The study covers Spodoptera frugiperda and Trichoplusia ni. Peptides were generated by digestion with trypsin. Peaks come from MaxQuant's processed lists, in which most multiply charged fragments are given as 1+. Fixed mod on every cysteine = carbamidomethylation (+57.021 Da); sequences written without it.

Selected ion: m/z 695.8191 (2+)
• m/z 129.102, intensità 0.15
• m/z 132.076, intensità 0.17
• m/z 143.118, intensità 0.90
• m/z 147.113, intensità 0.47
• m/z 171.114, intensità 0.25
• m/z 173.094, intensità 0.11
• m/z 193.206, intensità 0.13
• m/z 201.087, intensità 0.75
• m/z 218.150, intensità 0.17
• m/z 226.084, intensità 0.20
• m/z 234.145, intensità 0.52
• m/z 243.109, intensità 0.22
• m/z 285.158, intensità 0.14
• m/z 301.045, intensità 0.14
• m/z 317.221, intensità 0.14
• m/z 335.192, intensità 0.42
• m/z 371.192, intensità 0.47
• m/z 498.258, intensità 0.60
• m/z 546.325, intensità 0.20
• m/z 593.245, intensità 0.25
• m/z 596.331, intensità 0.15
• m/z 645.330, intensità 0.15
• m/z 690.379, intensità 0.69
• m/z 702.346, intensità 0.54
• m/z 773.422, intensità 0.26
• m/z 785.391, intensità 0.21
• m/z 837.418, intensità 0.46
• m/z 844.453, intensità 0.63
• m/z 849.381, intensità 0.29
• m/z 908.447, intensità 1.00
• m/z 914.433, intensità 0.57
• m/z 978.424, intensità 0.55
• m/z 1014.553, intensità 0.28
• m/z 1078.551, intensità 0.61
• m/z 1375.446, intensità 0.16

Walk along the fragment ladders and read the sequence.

The 2+ precursor at m/z 695.8191 corresponds to a neutral mass of 1389.624 Da.

We read the y series from the C-terminus, starting from water plus a proton (19.018):
y1 147.113: +128.095 = K
y2 234.145: +87.032 = S
y3 335.192: +101.047 = T
y4 498.258: +163.066 = Y
y5 645.330: +147.072 = F
y6 702.346: +57.016 = G
y7 849.381: +147.035 = M(+15.99)
y8 978.424: +129.043 = E
End of the y ladder to MH+: 412.21 = an open gap

Start at 1.007 (a proton) and follow the b series from the N-terminus:
b2 171.114: +170.107 = possibly A + V, or G + L/I (order not shown)
b3 285.158: +114.044 = N

Across the two ladders, b 285.158 to the complement of y 978.424: 128.06 = Q

The steps fix (170.107 Da)NQEM(+15.99)GFYTSK, where a mass stands for residues that they leave open.

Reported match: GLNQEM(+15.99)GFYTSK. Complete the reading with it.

170.107 Da is GL, whose residues add up to 170.106.
The peptide's calculated mass is 1389.623 Da.

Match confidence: 0.99
Fragment annotation: 147.113 -> y1, 234.145 -> y2, 335.192 -> y3, 498.258 -> y4, 645.330 -> y5, 702.346 -> y6, 849.381 -> y7, 978.424 -> y8, 171.114 -> b2, 285.158 -> b3, 129.102 -> y1-H2O, 143.118 -> a2